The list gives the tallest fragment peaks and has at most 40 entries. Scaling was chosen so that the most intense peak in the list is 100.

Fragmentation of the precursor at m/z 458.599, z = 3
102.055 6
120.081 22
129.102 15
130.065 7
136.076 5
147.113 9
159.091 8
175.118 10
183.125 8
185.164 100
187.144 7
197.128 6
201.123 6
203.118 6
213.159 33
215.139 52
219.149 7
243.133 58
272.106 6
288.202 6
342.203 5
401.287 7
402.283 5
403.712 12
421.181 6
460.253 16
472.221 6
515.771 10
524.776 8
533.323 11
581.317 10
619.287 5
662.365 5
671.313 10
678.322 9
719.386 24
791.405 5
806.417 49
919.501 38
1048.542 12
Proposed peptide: LVLELSGEMVRK
Estimated confidence: very high, 99%
Modifications: none
Formula: C60H108N16O18S
Matched intensity: 77%
Bonds covered: 9 of 11
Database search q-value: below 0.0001
Observed mass: 1372.775 Da
Identified fragments:
- 102.055: immonium E
- 129.102: y1-18
- 147.113: y1
- 185.164: a2
- 201.123: LS internal
- 213.159: b2
- 215.139: LE-28 internal
- 243.133: LE internal
- 342.203: VLE internal
- 402.283: y3
- 403.712: y7^2
- 460.253: y8^2
- 515.771: y9-18^2
- 524.776: y9^2
- 533.323: y4
- 581.317: y10^2
- 662.365: y5
- 719.386: y6
- 806.417: y7
- 919.501: y8
- 1048.542: y9

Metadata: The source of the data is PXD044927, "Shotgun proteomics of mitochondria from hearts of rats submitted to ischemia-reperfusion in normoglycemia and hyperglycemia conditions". The biological material was derived from Rattus norvegicus. The enzyme used for digestion was trypsin. Source instrument: Q Exactive HF.